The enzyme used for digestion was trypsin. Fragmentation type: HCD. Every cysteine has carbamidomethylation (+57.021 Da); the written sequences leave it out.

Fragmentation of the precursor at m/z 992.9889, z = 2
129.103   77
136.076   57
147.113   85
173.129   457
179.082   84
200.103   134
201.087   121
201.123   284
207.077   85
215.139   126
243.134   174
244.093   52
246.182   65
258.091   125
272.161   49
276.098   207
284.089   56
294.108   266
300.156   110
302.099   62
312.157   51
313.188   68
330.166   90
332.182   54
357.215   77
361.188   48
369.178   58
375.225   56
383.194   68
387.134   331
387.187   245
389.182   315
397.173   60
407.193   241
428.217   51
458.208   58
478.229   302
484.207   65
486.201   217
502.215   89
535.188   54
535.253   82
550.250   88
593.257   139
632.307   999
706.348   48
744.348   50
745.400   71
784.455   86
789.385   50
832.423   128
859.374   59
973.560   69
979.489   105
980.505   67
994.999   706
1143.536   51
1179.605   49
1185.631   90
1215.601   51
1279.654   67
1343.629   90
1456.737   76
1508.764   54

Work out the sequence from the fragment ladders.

The precursor m/z of 992.9889 at charge 2+ translates to a neutral mass of 1983.963 Da.

y series, C-terminal residue first, counted from water plus a proton (19.018):
y1 147.113: +128.095 = K
y2 246.182: +99.069 = V
y3 375.225: +129.043 = E
y4 535.253: +160.028 = C(+57.02)
y5 632.307: +97.054 = P
y6 745.400: +113.093 = L/I
y7 832.423: +87.023 = S
y8 979.489: +147.066 = F
Final y -> MH+: 1005.48 = an open gap

From a start of one proton (1.007), the b ions read from the N-terminal end:
b1 207.077: +206.070 = Y with the terminal +43.01
b2 294.108: +87.031 = S
b3 407.193: +113.085 = L/I
b4 478.229: +71.036 = A
b5 593.257: +115.028 = D
b6 706.348: +113.091 = L/I

Joining the ladders at b 706.348 and y 979.489: 300.14 = maybe H + Y, or N + W; order not shown

Partial sequence: (carb)-YSLADL[300.14 Da]FSLPCEVK. Read L as L or I.

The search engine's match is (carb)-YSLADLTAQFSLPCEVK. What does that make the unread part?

- TAQ: calculated 300.143, observed 300.14
Whole peptide: calculated 1983.961 Da, measured 1983.963.

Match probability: 99%
Annotation: 147.113 = y1, 246.182 = y2, 375.225 = y3, 535.253 = y4, 632.307 = y5, 745.400 = y6, 832.423 = y7, 979.489 = y8, 207.077 = b1, 294.108 = b2, 407.193 = b3, 478.229 = b4, 593.257 = b5, 706.348 = b6, 129.103 = y1-H2O, 357.215 = y3-H2O, 276.098 = b2-H2O, 389.182 = b3-H2O, 789.385 = b7-H2O, 179.082 = a1, 173.129 = internal-SL-CO, 200.103 = internal-AQ, 201.123 = internal-SL, 215.139 = internal-LT, 258.091 = internal-PC, 272.161 = internal-SLA, 300.156 = internal-LAD, 312.157 = internal-DLT-H2O, 330.166 = internal-DLT, 387.134 = internal-PCE, 387.187 = internal-SLAD, 458.208 = internal-SLPC, 486.201 = internal-PCEV, 136.076 = imm Y